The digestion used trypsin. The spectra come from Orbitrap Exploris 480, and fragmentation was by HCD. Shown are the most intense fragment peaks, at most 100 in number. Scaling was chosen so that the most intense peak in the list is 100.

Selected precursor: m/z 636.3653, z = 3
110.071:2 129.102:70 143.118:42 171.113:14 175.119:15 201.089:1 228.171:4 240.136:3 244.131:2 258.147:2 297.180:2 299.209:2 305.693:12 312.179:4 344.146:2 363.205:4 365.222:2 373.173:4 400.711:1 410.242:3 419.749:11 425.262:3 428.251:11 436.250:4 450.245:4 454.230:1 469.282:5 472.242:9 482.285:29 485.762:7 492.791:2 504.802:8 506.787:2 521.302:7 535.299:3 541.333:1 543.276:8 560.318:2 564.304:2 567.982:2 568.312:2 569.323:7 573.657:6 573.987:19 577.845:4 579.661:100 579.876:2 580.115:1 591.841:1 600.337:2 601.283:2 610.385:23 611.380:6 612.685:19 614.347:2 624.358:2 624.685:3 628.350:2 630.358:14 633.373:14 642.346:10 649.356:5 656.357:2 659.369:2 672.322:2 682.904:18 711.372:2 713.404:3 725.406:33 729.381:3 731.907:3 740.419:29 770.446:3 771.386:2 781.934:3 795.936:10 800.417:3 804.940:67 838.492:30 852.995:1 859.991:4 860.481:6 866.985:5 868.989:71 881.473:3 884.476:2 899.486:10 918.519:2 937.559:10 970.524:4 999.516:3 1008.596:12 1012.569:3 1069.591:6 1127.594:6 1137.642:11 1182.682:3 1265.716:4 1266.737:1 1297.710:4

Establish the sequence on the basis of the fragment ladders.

The uncharged mass of the precursor at m/z 636.3653 (3+) is 1906.074 Da.

Starting from water plus a proton (19.018), the y series reads from the C-terminus:
y1 175.119: +156.101 = R
y2 312.179: +137.060 = H
y3 425.262: +113.083 = L/I
y4 482.285: +57.023 = G
y5 610.385: +128.100 = K
y6 725.406: +115.021 = D
y7 838.492: +113.086 = L/I
y8 937.559: +99.067 = V
y9 1008.596: +71.037 = A
y10 1137.642: +129.046 = E
From the final y ion to the whole peptide (MH+): 769.44 = a gap, left open

The b-ion series, read from the N-terminus, with a start of 1.007 (one proton):
b2 171.113: +170.106 = tentatively A + V, or G + L/I, order unknown
b3 299.209: +128.096 = K
b4 428.251: +129.042 = E
b5 543.276: +115.025 = D
b6 642.346: +99.070 = V
b7 770.446: +128.100 = K
b8 899.486: +129.040 = E
b9 970.524: +71.038 = A
b10 1069.591: +99.067 = V
b11 1182.682: +113.091 = L/I
b12 1297.710: +115.028 = D

Reading, N- to C-terminus: [gap 170.106]KEDVKEAVLDKGLHR (unresolved stretches are given as masses). Read L as L or I.

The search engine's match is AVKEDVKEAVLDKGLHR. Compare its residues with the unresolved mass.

170.106: AV, 170.106 by calculation
Peptide mass: 1906.064 Da (calculated).

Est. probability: 99%
Annotated peaks: y1 175.119, y2 312.179, y3 425.262, y4 482.285, y5 610.385, y5^2+ 305.693, y6 725.406, y6^2+ 363.205, y7 838.492, y7^2+ 419.749, y8 937.559, y8^2+ 469.282, y9 1008.596, y9^2+ 504.802, y10 1137.642, y10^2+ 569.323, y11^2+ 633.373, y12^2+ 682.904, y13^2+ 740.419, y14^2+ 804.940, y15^2+ 868.989, y15^3+ 579.661, y16^2+ 918.519, y16^3+ 612.685, b2 171.113, b3 299.209, b4 428.251, b5 543.276, b6 642.346, b7 770.446, b8 899.486, b8^2+ 450.245, b9 970.524, b9^2+ 485.762, b10 1069.591, b10^2+ 535.299, b11 1182.682, b11^2+ 591.841, b12 1297.710, b12^2+ 649.356, b13^2+ 713.404, b16^2+ 866.985, y5-NH3^2+ 297.180, y10-H2O^2+ 560.318, y13-NH3^2+ 731.907, y14-H2O^2+ 795.936, y15-H2O^2+ 859.991, y15-NH3^2+ 860.481, b4-H2O 410.242, b8-H2O 881.473, a2 143.118, parent-H2O^3+ 630.358, int(EA) 201.089, int(VK) 228.171, int(KE-H2O) 240.136, int(DK) 244.131, int(KE) 258.147, int(EDV) 344.146, int(KED) 373.173, int(VKED) 472.242, H immonium 110.071